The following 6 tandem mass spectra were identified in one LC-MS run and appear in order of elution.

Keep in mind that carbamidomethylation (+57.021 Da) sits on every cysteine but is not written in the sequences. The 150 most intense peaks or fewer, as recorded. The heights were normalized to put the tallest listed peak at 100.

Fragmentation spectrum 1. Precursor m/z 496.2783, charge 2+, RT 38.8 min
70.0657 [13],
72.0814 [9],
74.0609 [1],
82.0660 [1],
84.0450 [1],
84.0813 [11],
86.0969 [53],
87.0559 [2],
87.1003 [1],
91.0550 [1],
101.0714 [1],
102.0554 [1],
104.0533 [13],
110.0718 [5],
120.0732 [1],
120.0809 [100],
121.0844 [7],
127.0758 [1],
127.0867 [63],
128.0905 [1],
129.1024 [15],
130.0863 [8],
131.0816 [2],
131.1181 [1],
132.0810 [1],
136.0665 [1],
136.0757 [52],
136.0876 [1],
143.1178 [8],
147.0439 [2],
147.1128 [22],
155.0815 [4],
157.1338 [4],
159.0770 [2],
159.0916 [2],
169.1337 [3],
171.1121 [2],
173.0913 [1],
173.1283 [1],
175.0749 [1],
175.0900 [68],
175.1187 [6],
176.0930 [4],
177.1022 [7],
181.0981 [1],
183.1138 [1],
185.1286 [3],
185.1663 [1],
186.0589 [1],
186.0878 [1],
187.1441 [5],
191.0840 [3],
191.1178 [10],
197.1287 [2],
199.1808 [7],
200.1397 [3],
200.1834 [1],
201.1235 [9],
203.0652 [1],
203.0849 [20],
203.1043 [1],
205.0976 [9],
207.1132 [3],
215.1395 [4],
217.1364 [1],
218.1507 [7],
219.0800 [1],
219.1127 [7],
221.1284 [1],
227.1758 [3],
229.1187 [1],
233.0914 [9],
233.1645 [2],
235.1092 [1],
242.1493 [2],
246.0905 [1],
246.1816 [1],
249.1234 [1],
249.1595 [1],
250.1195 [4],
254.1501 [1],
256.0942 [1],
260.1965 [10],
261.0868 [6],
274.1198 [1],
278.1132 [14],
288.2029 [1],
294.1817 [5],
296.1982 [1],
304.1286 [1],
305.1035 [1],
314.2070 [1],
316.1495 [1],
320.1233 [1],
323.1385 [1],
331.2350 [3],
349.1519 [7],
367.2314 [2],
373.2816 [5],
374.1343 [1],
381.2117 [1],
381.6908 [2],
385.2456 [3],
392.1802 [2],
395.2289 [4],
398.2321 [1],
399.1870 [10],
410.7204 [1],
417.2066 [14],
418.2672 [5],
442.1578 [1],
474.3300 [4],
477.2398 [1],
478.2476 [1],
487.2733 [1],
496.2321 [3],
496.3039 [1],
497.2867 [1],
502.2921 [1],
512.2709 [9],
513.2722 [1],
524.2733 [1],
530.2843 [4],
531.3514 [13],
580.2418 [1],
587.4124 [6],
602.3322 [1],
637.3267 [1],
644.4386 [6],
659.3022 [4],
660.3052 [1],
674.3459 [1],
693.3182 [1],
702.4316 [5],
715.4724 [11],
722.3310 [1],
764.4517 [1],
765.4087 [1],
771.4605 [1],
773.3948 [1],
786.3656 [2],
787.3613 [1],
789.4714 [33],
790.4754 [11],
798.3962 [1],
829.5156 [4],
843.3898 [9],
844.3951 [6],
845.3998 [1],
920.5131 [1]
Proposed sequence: AMSDLTIIK
Est. probability: 99%
Chemical formula: C43H78N10O14S; Backbone bonds with an ion: 7 of 8
Assigned peaks: 74.06 imm T; 84.08 imm K-NH3; 86.10 imm L/I; 87.10 imm L/I M+1; 104.05 imm M; 129.10 y1-H2O; 130.09 y1-NH3; 147.11 y1; 175.09 a2; 176.09 a2 M+1; 203.08 b2; 260.20 y2; 316.15 internal-SDL; 373.28 y3; 474.33 y4; 487.27 parent-H2O^2; 587.41 y5; 771.46 y7-H2O; 789.47 y7; 790.48 y7 M+1; 920.51 y8
Probable co-eluting peptide: YNAILSLAK (2+, m/z 496.79): 218.15 y2; 278.11 b2; 331.24 y3; 349.15 b3; 418.27 y4; 531.35 y5; 644.44 y6; 715.47 y7; 829.52 y8

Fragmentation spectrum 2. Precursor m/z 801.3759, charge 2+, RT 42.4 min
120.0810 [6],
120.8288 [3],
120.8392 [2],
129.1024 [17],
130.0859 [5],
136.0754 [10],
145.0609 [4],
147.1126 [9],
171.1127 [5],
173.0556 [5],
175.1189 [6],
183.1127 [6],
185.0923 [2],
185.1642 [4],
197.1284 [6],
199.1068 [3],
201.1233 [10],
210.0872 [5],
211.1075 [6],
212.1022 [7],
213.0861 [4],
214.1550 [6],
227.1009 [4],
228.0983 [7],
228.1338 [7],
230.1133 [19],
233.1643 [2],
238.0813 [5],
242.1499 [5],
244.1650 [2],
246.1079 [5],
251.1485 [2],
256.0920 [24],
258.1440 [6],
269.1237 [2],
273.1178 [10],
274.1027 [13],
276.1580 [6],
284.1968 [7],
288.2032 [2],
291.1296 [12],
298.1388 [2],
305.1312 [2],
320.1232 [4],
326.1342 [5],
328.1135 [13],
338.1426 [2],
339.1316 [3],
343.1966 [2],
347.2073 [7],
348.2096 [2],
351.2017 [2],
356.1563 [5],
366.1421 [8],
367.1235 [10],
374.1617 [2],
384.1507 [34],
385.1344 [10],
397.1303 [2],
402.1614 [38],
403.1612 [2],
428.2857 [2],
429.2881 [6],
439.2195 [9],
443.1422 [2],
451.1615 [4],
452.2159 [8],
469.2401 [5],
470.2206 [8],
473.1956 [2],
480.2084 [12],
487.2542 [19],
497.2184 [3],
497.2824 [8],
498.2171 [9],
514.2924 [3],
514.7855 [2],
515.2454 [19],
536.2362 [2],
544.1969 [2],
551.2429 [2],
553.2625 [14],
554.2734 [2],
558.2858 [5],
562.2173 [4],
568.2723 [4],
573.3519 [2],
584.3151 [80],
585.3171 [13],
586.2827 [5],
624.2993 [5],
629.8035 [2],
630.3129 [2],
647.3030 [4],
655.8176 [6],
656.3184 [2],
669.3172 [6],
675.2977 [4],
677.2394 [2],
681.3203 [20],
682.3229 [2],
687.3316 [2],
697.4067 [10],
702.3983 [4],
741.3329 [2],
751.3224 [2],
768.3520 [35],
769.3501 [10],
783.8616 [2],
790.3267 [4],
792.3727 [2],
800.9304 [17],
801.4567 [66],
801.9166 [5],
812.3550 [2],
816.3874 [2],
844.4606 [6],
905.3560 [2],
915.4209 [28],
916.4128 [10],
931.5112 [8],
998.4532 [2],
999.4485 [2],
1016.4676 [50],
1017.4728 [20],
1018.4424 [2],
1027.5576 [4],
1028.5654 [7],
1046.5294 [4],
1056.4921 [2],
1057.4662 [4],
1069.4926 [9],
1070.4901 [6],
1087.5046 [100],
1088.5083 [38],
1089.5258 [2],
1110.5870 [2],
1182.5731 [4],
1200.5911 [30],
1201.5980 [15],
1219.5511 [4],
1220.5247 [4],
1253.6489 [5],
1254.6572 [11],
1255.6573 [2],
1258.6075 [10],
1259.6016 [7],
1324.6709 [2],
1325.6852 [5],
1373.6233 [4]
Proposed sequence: EVDPDDSFLPPSQR
Est. probability: 99%
Chemical formula: C69H104N18O26; Backbone bonds with an ion: 9 of 13
Assigned peaks: 120.08 imm F; 175.12 y1; 201.12 a2; 211.11 b2-H2O; 326.13 b3-H2O; 487.25 y4; 515.25 y9-NH3^2; 584.32 y5; 585.32 y5 M+1; 629.80 y11^2; 687.33 y12^2; 697.41 y6; 792.37 parent-H2O^2; 844.46 y7; 905.36 b8; 931.51 y8; 1018.44 b9; 1046.53 y9; 1258.61 y11; 1259.60 y11 M+1; 1373.62 y12

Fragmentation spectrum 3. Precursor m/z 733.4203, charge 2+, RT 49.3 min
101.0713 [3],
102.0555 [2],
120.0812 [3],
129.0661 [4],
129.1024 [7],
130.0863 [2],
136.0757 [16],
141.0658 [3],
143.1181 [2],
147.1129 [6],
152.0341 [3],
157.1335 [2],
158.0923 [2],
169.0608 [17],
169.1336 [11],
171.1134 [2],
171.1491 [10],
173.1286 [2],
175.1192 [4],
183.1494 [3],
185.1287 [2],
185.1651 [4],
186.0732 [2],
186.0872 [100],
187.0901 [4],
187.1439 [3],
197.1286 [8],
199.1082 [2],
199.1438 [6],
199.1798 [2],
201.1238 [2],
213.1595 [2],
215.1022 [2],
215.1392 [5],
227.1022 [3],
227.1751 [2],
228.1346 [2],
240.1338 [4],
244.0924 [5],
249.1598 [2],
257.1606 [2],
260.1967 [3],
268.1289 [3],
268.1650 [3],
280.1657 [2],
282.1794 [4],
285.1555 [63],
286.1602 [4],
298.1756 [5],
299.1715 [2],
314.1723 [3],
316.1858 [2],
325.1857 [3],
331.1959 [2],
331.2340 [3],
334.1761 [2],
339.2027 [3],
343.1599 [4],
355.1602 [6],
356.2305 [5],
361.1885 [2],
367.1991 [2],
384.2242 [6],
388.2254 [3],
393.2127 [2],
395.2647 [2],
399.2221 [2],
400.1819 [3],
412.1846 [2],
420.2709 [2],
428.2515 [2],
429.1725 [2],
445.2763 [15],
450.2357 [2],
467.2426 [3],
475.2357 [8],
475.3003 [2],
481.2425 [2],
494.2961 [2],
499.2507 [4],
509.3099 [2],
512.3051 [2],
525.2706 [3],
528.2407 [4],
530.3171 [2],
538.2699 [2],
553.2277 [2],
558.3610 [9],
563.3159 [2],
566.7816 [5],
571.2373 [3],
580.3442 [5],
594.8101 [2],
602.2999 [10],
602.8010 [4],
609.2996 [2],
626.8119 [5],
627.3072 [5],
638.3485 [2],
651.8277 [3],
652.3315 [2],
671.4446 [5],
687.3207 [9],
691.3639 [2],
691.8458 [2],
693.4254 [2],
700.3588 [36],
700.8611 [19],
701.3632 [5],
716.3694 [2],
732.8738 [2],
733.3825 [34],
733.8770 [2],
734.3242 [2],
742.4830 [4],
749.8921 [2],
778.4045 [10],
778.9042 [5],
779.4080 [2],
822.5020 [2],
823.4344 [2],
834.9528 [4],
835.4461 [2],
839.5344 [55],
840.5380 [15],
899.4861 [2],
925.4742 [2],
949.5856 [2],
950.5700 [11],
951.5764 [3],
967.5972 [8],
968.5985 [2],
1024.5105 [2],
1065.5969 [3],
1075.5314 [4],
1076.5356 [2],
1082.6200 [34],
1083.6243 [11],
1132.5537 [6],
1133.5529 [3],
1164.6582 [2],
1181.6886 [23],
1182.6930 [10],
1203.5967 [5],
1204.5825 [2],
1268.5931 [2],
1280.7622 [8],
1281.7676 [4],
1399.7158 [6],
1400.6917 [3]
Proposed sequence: GQVVDQPALINALK
Est. probability: 99%
Chemical formula: C65H112N18O20; Backbone bonds with an ion: 12 of 13
Assigned peaks: 101.07 imm Q; 129.10 y1-H2O; 130.09 y1-NH3; 147.11 y1; 157.13 internal-AL-CO; 158.09 a2; 169.06 b2-NH3; 171.15 internal-VV-CO; 185.13 internal-AL; 186.09 b2; 187.09 b2 M+1; 199.14 internal-VV; 199.18 internal-LI-CO; 215.10 internal-VD; 227.18 internal-LI; 228.13 internal-QV; 244.09 internal-DQ; 257.16 a3; 260.20 y2; 268.13 b3-NH3; 282.18 internal-PAL; 285.16 b3; 286.16 b3 M+1; 299.17 internal-INA; 314.17 internal-VVD; 331.23 y3; 343.16 internal-VDQ; 356.23 a4; 367.20 b4-NH3; 384.22 b4; 395.26 internal-PALI; 412.18 internal-DQPA; 420.27 y8^2; 428.25 y4-NH3; 445.28 y4; 481.24 b5-H2O; 499.25 b5; 509.31 internal-PALIN; 558.36 y5; 580.34 internal-PALINA; 609.30 b6-H2O; 671.44 y6; 742.48 y7; 822.50 y8-NH3; 839.53 y8; 840.54 y8 M+1; 950.57 y9-NH3; 951.58 y9-NH3 M+1; 967.60 y9; 968.60 y9 M+1; 1065.60 y10-NH3; 1082.62 y10; 1083.62 y10 M+1; 1164.66 y11-NH3; 1181.69 y11; 1182.69 y11 M+1; 1280.76 y12; 1281.77 y12 M+1

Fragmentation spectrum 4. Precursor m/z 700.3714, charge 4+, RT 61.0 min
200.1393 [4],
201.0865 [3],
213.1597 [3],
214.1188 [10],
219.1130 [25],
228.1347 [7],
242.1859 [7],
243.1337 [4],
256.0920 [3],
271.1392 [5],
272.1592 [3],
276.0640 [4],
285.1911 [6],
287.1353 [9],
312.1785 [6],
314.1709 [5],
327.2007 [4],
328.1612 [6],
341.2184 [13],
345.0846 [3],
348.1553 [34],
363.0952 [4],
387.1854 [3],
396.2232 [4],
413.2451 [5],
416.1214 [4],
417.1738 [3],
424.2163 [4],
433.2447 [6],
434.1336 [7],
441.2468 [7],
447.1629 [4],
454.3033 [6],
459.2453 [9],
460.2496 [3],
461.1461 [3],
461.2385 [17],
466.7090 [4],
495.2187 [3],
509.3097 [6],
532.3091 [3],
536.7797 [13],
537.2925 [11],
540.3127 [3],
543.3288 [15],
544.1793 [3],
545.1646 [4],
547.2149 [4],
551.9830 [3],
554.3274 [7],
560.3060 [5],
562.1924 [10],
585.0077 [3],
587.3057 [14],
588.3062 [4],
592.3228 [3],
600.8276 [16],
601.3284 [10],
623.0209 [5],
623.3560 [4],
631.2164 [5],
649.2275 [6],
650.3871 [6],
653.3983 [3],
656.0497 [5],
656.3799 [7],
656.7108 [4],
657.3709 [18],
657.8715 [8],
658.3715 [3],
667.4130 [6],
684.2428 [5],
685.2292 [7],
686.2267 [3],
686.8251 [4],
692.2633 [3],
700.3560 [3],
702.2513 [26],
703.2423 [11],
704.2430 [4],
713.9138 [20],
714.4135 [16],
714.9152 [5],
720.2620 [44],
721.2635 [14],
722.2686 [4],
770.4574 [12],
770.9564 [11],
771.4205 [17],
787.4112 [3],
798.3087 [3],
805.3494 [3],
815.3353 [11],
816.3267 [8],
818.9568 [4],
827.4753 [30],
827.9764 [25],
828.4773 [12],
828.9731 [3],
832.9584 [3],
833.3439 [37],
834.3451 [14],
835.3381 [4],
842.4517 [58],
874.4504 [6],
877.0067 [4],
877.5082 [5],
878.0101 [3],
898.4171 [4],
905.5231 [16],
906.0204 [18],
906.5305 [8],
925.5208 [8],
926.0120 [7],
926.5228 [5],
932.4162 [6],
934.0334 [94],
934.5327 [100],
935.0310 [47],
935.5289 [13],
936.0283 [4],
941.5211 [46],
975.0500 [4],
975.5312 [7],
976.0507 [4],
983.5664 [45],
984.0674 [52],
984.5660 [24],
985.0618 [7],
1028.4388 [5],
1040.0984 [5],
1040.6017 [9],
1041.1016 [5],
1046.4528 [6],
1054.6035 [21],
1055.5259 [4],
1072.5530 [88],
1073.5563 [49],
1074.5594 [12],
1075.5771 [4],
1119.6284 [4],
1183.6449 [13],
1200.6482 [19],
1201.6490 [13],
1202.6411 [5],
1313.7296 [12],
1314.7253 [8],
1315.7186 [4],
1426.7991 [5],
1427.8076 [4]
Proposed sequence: TGQCDSAIVGGVNLLLKPTSSLQFHR
Est. probability: 99%
Chemical formula: C121H200N36O38S; Backbone bonds with an ion: 20 of 25
Assigned peaks: 200.14 internal-NL-CO; 213.16 internal-IV; 214.12 internal-VN; 228.13 internal-NL; 242.19 internal-LK; 271.14 internal-GVN; 272.16 internal-SAI; 276.06 internal-CD; 287.14 b3; 312.18 y2; 327.20 internal-VNL; 328.16 internal-GGVN; 341.22 internal-NLL; 345.08 internal-CDS-H2O; 363.10 internal-CDS; 387.19 internal-DSAI; 434.13 internal-CDSA; 447.16 b4; 454.30 internal-NLLL; 459.25 y3; 460.25 y3 M+1; 461.15 internal-GQCD; 536.78 y9^2; 544.18 b5-H2O; 545.16 b5-NH3; 551.98 y14^3; 562.19 b5; 585.01 y15^3; 587.31 y4; 588.31 y4 M+1; 592.32 y10-NH3^2; 600.83 y10^2; 601.33 y10^2 M+1; 623.02 y17^3; 623.36 y17^3 M+1; 631.22 b6-H2O; 649.23 b6; 656.05 y18^3; 656.38 y18^3 M+1; 656.71 y18^3 M+2; 657.37 y11^2; 657.87 y11^2 M+1; 658.37 y11^2 M+2; 692.26 a7; 702.25 b7-H2O; 703.24 b7-NH3; 704.24 b7-NH3 M+1; 713.91 y12^2; 714.41 y12^2 M+1; 714.92 y12^2 M+2; 720.26 b7; 721.26 b7 M+1; 722.27 b7 M+2; 770.46 y13^2; 770.96 y13^2 M+1; 787.41 y6; 805.35 a8; 815.34 b8-H2O; 816.33 b8-NH3; 818.96 y14-NH3^2; 827.48 y14^2; 827.98 y14^2 M+1; 828.48 y14^2 M+2; 828.97 y14^2 M+3; 833.34 b8; 834.35 b8 M+1; 874.45 y7; 877.01 y15^2; 877.51 y15^2 M+1; 878.01 y15^2 M+2; 905.52 y16^2; 906.02 y16^2 M+1; 925.52 y17-NH3^2; 932.42 b9; 934.03 y17^2; 934.53 y17^2 M+1; 935.03 y17^2 M+2; 935.53 y17^2 M+3; 975.05 y18-NH3^2; 983.57 y18^2; 984.07 y18^2 M+1; 984.57 y18^2 M+2; 985.06 y18^2 M+3; 1028.44 b11-H2O; 1040.10 y19^2; 1040.60 y19^2 M+1; 1041.10 y19^2 M+2; 1046.45 b11; 1055.53 y9-NH3; 1072.55 y9; 1073.56 y9 M+1; 1074.56 y9 M+2; 1200.65 y10; 1201.65 y10 M+1; 1313.73 y11; 1314.73 y11 M+1; 1315.72 y11 M+2; 1426.80 y12; 1427.81 y12 M+1

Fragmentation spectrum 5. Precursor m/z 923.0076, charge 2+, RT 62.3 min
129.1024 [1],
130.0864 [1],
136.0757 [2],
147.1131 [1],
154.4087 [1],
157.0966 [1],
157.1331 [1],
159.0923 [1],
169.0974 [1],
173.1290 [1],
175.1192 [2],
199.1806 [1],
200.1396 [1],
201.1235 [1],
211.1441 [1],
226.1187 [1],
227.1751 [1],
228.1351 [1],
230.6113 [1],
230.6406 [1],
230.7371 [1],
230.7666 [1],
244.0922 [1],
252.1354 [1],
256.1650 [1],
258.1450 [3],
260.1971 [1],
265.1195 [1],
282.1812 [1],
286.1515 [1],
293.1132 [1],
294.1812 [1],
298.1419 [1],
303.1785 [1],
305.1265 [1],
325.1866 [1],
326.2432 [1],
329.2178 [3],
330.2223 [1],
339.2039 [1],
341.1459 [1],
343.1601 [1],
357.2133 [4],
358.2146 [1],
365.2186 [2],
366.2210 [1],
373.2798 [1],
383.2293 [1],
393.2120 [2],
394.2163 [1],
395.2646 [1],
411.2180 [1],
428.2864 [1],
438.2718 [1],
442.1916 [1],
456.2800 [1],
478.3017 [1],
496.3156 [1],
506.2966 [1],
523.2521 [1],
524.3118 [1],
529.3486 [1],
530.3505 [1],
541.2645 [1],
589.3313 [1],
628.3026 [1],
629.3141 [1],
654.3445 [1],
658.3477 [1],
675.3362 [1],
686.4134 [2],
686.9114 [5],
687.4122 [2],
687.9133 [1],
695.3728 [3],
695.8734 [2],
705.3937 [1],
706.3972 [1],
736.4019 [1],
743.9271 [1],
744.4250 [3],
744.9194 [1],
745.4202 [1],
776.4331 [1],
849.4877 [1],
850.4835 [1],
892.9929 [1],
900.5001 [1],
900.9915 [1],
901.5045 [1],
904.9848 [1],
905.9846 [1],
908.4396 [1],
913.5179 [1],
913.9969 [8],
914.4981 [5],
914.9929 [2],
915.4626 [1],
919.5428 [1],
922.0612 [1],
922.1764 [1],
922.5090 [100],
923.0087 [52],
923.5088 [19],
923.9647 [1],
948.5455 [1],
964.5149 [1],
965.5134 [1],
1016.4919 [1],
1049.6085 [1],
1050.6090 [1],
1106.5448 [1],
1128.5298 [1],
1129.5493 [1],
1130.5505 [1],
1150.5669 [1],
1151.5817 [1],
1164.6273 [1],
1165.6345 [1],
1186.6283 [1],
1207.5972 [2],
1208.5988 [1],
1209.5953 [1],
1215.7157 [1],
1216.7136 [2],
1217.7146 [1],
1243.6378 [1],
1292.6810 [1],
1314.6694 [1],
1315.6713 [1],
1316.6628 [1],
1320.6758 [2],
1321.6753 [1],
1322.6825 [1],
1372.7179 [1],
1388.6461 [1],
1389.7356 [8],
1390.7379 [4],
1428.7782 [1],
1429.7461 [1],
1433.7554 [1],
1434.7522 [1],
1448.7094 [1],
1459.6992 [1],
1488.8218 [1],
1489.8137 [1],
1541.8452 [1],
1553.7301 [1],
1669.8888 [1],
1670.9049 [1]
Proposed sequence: SIGVVPQDTVLFNNTIK
Est. probability: 99%
Chemical formula: C83H137N21O26; Backbone bonds with an ion: 13 of 16
Assigned peaks: 129.10 y1-H2O; 130.09 y1-NH3; 147.11 y1; 173.13 a2; 201.12 b2; 256.17 internal-GVV; 258.15 b3; 260.20 y2; 325.19 internal-VPQ; 329.22 a4; 330.22 a4 M+1; 339.20 b4-H2O; 341.15 internal-PQD; 357.21 b4; 358.21 b4 M+1; 428.29 a5; 438.27 b5-H2O; 442.19 internal-PQDT; 456.28 b5; 541.26 internal-PQDTV; 589.33 y5; 654.34 internal-PQDTVL; 695.37 y12^2; 695.87 y12^2 M+1; 736.40 y6; 849.49 y7; 850.48 y7 M+1; 914.00 parent-H2O^2; 914.50 parent-H2O^2 M+1; 914.99 parent-H2O^2 M+2; 923.01 parent^2; 923.51 parent^2 M+1; 948.55 y8; 1049.61 y9; 1050.61 y9 M+1; 1164.63 y10; 1165.63 y10 M+1; 1292.68 y11; 1372.72 y12-NH3; 1389.74 y12; 1390.74 y12 M+1

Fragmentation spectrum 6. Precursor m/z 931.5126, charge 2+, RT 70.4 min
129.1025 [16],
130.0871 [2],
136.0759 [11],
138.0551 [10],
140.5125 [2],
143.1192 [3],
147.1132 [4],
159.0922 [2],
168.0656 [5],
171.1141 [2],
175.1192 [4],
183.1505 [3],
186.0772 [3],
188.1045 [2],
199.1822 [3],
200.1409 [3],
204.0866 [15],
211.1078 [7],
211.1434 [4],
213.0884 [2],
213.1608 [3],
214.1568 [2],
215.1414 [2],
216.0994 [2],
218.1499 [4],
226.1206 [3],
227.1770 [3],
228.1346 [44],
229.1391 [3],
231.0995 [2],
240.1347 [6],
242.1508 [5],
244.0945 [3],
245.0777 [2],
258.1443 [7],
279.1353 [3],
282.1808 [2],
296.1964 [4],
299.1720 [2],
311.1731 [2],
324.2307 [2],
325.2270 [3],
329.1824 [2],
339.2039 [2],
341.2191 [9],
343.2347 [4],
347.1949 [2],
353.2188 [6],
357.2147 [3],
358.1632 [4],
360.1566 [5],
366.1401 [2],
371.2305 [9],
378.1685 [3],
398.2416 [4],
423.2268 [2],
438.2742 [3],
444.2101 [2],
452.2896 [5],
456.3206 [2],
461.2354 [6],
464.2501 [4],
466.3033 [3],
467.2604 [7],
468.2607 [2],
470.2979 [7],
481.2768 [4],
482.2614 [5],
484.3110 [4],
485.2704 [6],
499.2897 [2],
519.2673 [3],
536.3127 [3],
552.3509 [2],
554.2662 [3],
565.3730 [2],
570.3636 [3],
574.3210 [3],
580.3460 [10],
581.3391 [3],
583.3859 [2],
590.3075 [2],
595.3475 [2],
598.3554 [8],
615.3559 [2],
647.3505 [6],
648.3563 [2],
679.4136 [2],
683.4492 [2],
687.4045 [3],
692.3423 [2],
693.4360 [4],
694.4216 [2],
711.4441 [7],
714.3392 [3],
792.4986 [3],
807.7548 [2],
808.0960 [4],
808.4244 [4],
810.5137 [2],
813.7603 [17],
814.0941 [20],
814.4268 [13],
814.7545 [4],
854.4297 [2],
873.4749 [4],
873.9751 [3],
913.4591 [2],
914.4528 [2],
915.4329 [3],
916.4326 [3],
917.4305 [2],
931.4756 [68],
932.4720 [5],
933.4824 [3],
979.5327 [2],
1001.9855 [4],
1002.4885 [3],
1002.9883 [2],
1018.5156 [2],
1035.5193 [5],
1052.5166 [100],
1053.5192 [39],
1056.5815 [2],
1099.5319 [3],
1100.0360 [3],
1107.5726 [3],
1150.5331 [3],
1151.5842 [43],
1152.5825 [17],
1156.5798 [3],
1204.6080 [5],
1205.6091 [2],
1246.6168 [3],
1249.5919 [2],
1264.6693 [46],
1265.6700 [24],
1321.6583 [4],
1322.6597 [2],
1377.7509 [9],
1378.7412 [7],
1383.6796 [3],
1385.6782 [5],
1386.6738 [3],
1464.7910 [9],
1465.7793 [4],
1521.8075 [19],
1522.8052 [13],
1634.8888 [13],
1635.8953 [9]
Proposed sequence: VQIGSIIVPTTYAGTWR
Est. probability: 99%
Chemical formula: C86H136N22O24; Backbone bonds with an ion: 10 of 16
Assigned peaks: 136.08 imm Y; 143.12 internal-IG-CO; 159.09 imm W; 171.11 internal-IG; 175.12 y1; 199.18 internal-II-CO; 200.14 a2; 211.11 b2-NH3; 213.16 internal-IV; 214.16 internal-QI-CO; 227.18 internal-II; 228.13 b2; 229.14 b2 M+1; 240.13 internal-IGS-H2O; 242.15 internal-QI; 258.14 internal-IGS; 299.17 internal-QIG; 341.22 b3; 371.23 internal-IGSI; 398.24 b4; 467.26 b5-H2O; 468.26 b5-H2O M+1; 485.27 b5; 519.27 y4; 570.36 a6; 580.35 b6-H2O; 590.31 y5; 598.36 b6; 683.45 a7; 693.44 b7-H2O; 711.44 b7; 792.50 b8-H2O; 810.51 b8; 1052.52 y9; 1053.52 y9 M+1; 1151.58 y10; 1152.58 y10 M+1; 1264.67 y11; 1265.67 y11 M+1; 1377.75 y12; 1464.79 y13; 1521.81 y14; 1522.81 y14 M+1; 1634.89 y15; 1635.90 y15 M+1

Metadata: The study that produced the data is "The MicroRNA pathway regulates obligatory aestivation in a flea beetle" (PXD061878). The sample material stems from Psylliodes chrysocephalus. Sample details: material: whole body, adult females (pool of 4). Enzyme: trypsin. Fragmentation by HCD; spectra measured on Q Exactive.